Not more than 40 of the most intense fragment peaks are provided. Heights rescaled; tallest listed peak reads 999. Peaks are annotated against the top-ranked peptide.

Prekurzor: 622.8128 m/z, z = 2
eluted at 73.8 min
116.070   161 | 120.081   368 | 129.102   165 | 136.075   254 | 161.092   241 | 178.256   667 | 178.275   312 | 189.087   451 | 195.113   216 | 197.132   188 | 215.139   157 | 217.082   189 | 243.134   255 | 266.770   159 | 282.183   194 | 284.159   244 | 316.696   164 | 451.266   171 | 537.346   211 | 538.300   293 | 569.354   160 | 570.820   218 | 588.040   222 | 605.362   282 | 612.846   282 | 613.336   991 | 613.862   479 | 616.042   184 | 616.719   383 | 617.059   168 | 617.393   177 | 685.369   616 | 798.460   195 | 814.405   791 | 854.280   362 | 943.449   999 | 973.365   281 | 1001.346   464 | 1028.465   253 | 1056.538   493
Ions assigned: 120.081 -> Imm-F, 136.075 -> Imm-Y, 161.092 -> a(2), 189.087 -> b(2), 284.159 -> b(3)-18, 451.266 -> y(3), 538.300 -> y(4), 685.369 -> y(5), 814.405 -> y(6), 943.449 -> y(7), 1056.538 -> y(8)
Proposed peptide: STIEEFSYIR
Estimated confidence: 0.99
Elemental formula: C56H85N13O19 | Monoisotopic mass: 1243.6085 Da | Error: +2.1 ppm | Matched intensity: 38% | Protein's organism: Homo sapiens | Precursor neutral mass: 1243.611 Da | Stretches of unproven order: S1-T2, Y8-R10

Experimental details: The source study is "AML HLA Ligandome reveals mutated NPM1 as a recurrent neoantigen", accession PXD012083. The material is from Homo sapiens. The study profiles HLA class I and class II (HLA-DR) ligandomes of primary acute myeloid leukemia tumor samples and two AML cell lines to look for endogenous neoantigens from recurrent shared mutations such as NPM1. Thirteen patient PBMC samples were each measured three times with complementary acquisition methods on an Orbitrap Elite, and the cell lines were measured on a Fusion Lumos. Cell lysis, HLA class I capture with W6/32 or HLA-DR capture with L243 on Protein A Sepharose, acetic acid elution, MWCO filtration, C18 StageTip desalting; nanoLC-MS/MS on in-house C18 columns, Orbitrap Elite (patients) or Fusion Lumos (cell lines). No digest: the peptides were measured without adding a protease. The experiment used HCD for fragmentation.